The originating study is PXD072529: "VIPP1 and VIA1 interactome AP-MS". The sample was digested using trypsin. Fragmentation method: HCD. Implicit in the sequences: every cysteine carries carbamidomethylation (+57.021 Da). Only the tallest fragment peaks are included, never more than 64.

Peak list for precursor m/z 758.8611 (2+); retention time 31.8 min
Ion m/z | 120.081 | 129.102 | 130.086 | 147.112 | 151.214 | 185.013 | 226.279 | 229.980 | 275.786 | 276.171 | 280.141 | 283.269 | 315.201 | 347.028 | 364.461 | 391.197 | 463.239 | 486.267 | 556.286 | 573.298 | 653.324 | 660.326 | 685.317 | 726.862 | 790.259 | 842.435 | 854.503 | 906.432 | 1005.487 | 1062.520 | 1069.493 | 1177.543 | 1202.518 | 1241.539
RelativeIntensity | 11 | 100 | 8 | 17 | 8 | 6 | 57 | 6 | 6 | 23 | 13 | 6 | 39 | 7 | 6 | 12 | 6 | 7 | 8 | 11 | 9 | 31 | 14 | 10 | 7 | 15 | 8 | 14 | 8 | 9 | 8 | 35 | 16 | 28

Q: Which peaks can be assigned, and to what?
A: 129.10 -> y1-H2O; 315.20 -> y3; 1177.54 -> y12-CH4SO; 660.33 -> y7; 1241.54 -> y12; 276.17 -> b2; 147.11 -> y1; 1202.52 -> b11; 842.44 -> y9-CH4SO; 906.43 -> y9; 685.32 -> y13 2+; 391.20 -> b3; 573.30 -> y6; 120.08 -> imm(F); 726.86 -> precursor-CH4SO 2+; 653.32 -> y13-CH4SO 2+; 1062.52 -> y11-CH4SO; 130.09 -> y1-NH3; 1069.49 -> y10; 486.27 -> y5

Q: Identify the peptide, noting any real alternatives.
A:
* FKDGYM[Oxidation]VSSGNPAK: 99%

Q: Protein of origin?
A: 40S ribosomal protein S3 (CHLRE_02g102250v5, A0A2K3E2C7, Chlamydomonas reinhardtii), residues 109 to 122.

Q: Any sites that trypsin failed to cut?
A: No cut occurred after K2, so the count is 1.

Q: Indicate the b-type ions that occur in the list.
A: b2, b3 and b11.

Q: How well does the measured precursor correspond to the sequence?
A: The calculated m/z comes out at 758.8587, for an error of +3.2 ppm.